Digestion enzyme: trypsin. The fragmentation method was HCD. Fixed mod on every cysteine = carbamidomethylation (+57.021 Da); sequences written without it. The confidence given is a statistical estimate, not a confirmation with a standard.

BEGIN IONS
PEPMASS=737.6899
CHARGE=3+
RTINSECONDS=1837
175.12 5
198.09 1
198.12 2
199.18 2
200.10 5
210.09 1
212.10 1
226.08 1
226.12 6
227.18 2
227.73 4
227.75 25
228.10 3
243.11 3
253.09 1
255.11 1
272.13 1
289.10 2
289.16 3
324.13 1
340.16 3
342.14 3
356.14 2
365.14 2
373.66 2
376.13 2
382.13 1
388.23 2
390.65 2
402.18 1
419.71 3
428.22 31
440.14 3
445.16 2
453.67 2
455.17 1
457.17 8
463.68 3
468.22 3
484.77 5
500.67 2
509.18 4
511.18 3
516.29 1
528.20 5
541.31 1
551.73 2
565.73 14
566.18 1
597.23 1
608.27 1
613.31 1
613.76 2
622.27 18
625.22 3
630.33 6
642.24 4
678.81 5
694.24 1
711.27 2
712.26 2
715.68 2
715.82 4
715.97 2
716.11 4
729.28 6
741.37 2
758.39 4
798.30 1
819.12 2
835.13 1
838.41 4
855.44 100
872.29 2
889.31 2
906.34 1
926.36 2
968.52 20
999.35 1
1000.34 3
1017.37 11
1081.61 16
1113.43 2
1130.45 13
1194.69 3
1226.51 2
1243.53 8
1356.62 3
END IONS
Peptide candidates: unknown
Precursor neutral mass: 2210.048 Da